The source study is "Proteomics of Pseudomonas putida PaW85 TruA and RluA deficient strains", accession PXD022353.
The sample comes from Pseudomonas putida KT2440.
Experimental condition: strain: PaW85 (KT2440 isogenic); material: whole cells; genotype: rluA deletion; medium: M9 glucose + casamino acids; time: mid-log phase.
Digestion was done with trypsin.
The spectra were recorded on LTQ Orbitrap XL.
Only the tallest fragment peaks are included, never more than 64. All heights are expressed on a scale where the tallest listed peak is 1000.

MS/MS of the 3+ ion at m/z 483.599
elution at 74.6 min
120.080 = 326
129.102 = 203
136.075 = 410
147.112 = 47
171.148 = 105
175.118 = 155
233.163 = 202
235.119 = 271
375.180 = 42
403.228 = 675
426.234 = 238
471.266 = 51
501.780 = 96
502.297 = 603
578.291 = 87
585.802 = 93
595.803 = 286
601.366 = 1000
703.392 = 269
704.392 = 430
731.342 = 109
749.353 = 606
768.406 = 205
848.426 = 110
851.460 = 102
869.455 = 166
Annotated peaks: {"147.112": "y1", "403.228": "y5", "502.297": "y6", "601.366": "y7", "235.119": "b2", "578.291": "b5", "749.353": "b7", "375.180": "b7^2+", "848.426": "b8", "129.102": "y1-18", "731.342": "b7-18"}
Shortlist:
- HPTLENGVVVGAGAK, probability 99%
Intensity explained: 54% | Cleavages seen: 7 of 14 | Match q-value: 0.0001 | Source protein: serine O-acetyltransferase (cysE, Q88PL0) | Protein positions: 117-131 | Observed mass: 1447.775 Da